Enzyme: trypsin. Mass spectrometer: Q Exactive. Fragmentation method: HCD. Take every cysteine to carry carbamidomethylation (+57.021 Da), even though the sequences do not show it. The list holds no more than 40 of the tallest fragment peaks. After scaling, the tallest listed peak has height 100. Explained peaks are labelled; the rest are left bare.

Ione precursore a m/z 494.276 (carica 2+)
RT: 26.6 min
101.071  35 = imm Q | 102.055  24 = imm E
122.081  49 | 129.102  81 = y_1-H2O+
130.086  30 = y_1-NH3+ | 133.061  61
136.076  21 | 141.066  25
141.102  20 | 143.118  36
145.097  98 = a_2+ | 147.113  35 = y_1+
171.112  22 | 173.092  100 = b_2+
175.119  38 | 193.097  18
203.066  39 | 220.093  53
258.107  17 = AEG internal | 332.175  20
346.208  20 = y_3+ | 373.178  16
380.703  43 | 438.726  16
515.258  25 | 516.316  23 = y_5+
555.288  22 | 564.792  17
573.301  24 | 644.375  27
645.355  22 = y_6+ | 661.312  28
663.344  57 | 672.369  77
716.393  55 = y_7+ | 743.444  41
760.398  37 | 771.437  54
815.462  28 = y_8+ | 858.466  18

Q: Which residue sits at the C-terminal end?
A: Lysine, written K.

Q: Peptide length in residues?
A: The peptide is 10 residues long.

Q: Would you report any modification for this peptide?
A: No reportable modification.

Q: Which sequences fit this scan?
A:
- TAVAEGLAQK	99%